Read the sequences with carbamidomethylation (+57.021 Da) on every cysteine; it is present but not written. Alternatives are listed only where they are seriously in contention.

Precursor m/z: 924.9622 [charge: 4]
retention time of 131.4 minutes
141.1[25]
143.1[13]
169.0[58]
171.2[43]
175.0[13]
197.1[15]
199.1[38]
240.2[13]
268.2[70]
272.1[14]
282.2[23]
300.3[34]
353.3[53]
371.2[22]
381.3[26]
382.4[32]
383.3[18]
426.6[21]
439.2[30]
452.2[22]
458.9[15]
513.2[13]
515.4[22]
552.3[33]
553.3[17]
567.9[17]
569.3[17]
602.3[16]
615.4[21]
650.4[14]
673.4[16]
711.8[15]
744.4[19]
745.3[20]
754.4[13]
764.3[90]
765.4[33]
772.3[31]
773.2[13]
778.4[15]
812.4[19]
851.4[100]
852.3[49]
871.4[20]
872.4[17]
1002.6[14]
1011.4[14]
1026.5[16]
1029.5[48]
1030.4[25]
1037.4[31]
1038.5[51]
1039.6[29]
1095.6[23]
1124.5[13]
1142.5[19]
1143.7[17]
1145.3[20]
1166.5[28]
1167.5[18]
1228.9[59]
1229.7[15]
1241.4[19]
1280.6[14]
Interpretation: VVTAPTN(deam)GACGIVPAVLAYYDHFIESVSPDIYTR
Reliability: leaning, 75%
Other contenders: nothing close
Neutral mass: 3695.820 Da
Labelled peaks: y(7) (851.4) | y(6) (764.3) | y(21)++ (1228.9) | b(4)-H2O (353.3) | y(17)++ (1038.5) | y(7) M+1 (852.3) | b(11) (1029.5) | a(2) (171.2) | b(2) (199.1) | b(3) (300.3) | y(6) M+1 (765.4) | y(4) (552.3) | y(9) (1037.4) | y(3) (439.2) | y(10) (1166.5) | b(11) M+1 (1030.4) | b(3)-H2O (282.2) | b(4) (371.2) | b(9) (812.4) | b(12) (1142.5) | b(13) (1241.4) | y(10) M+1 (1167.5) | b(12) M+1 (1143.7) | b(6) (569.3) | b(11)-H2O (1011.4) | y(5)-NH3 (650.4) | a(3) (272.1) | b(12)-H2O (1124.5) | y(1) (175.0)

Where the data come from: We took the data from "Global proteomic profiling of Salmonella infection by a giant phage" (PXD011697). The material is from Salmonella phage SPN3US. Recorded for this sample: material: cells; medium: M9CA medium with glucose. Cleaved with trypsin. These spectra were measured on Orbitrap Fusion Lumos. Low-resolution MS/MS; allow 0.5 m/z on fragment masses.